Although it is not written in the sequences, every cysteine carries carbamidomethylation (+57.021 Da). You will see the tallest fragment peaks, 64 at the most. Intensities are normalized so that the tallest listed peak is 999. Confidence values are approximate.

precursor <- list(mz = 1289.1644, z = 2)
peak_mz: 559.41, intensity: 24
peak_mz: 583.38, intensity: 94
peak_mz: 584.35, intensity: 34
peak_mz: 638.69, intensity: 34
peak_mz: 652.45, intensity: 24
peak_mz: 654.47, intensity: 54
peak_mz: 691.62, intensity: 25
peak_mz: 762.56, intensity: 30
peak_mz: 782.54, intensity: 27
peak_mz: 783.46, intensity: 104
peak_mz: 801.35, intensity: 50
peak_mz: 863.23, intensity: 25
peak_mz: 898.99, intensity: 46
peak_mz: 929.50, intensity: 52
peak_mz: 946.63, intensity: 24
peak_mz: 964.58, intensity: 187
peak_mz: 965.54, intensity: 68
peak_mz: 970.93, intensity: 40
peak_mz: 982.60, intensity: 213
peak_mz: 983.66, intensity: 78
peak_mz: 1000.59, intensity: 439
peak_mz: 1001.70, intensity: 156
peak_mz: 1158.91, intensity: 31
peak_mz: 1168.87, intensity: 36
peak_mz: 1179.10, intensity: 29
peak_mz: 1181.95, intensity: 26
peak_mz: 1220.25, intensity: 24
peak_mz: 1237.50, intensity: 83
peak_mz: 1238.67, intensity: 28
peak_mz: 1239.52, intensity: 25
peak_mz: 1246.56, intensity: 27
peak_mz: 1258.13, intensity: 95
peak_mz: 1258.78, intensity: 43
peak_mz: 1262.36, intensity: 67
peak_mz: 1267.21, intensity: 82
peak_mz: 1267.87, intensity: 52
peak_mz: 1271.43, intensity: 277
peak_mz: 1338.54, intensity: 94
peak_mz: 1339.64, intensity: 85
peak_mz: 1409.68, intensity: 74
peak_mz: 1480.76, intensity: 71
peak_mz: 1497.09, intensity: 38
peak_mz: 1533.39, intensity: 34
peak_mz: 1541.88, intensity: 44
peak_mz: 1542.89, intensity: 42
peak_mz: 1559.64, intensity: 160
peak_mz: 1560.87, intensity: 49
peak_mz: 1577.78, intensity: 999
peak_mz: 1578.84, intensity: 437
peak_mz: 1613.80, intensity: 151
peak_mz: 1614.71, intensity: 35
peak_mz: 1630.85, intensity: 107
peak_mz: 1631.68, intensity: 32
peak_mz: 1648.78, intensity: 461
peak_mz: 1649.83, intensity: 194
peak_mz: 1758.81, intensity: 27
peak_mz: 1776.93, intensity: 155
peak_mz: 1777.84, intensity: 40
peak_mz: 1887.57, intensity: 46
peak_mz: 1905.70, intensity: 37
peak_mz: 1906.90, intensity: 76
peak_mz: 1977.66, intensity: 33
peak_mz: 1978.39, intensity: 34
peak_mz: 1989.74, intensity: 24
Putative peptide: TLAMLAAEKAPAATGTDTTATGSTTPK
Confidence in the match: almost certain, 99%
Runners-up: none found
Chemical formula: C108H185N29O41S | Calculated monoisotopic mass: 2576.3003 Da | Bond coverage: 8 of 26
Peak annotations: 583.38 -> b6-H2O; 654.47 -> b7-H2O; 762.56 -> y8; 783.46 -> b8-H2O; 801.35 -> b8; 929.50 -> b9; 964.58 -> y10; 965.54 -> y10+i; 982.60 -> b10-H2O; 1000.59 -> b10; 1001.70 -> b10+i; 1237.50 -> y13; 1338.54 -> y14; 1339.64 -> y14+i; 1409.68 -> y15; 1577.78 -> y17; 1578.84 -> y17+i; 1613.80 -> b17; 1614.71 -> b17+i; 1630.85 -> y18-H2O; 1631.68 -> y18-H2O+i; 1648.78 -> y18; 1649.83 -> y18+i; 1758.81 -> y19-H2O; 1776.93 -> y19; 1777.84 -> y19+i

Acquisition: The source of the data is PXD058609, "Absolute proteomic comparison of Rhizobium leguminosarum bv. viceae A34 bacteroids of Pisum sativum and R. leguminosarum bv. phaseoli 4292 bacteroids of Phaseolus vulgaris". Experimental condition: material: root nodule bacteroids. Proteins were cut into peptides with trypsin. Precursors were fragmented using CID; instrument: LTQ Orbitrap. Fragment m/z values are accurate only to about 0.5.